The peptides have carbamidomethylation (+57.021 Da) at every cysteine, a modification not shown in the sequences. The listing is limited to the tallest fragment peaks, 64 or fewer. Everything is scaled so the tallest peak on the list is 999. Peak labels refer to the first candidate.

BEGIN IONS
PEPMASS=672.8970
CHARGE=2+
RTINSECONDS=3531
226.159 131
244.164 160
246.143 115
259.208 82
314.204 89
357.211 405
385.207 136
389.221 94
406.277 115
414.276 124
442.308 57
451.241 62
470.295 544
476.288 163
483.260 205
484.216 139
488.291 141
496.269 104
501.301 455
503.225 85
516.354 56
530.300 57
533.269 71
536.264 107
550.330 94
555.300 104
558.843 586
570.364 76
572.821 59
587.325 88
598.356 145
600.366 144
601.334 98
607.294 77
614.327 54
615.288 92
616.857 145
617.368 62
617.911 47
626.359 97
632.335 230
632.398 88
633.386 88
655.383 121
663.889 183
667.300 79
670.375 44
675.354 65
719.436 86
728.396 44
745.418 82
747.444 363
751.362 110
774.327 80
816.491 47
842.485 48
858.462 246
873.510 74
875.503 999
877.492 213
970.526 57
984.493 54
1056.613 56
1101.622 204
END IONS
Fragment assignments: y8 875.503 | y10 2+ 558.843 | b4 470.295 | y5 501.301 | b3 357.211 | y7 747.444 | y8-NH3 858.462 | b10 1101.622 | p-H2O 2+ 663.889 | y2 244.164 | b5 598.356 | y6 600.366 | y4 414.276 | y10-NH3 2+ 550.330 | b6 745.418 | b9-H2O 970.526 | b6-NH3 728.396
Proposed sequence: LDKIQFVSGLPK, probability 99%
Formula: C63H105N15O17
Cleavages seen: 8 of 11
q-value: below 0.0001
Residues whose order the peaks leave open: L1-D2, G9-L10, P11-K12

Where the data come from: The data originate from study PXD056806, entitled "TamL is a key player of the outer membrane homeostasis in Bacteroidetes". Origin (species): Flavobacterium johnsoniae. Sample conditions: medium: CYE medium. Digestion of the proteins employed trypsin. Spectra were acquired on timsTOF Pro.